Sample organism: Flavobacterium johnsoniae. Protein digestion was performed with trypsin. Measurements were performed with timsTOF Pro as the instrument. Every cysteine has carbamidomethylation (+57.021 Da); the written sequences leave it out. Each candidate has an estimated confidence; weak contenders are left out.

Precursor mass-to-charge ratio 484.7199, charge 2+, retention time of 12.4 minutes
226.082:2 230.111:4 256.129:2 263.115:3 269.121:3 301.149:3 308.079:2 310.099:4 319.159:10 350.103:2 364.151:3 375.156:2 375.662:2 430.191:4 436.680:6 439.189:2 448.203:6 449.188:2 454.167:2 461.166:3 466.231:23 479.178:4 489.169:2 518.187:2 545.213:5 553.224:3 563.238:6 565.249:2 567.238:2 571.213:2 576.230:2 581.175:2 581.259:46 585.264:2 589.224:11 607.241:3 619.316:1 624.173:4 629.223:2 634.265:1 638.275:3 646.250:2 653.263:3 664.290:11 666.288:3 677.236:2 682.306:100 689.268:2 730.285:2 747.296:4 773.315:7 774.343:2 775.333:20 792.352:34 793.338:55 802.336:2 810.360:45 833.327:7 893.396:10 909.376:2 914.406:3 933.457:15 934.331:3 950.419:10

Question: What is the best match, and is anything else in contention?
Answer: GTQTDFDGK
Chance of being right: 99%

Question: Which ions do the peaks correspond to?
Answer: y3 = 319.159, y4 = 466.231, y5 = 581.259, y6 = 682.306, y7 = 810.360, y3-H2O = 301.149, y6-H2O = 664.290, y7-H2O = 792.352, y7-NH3 = 793.338, y8-H2O = 893.396, b7-H2O = 747.296, TDF internal = 364.151, TDFD internal = 479.178

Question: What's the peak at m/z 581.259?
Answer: Peak m/z 581.259 -> y5: the last 5 residues (DFDGK), charge 1+.

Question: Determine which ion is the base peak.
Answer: m/z 682.306 is y6: the last 6 residues (TDFDGK), charge 1+.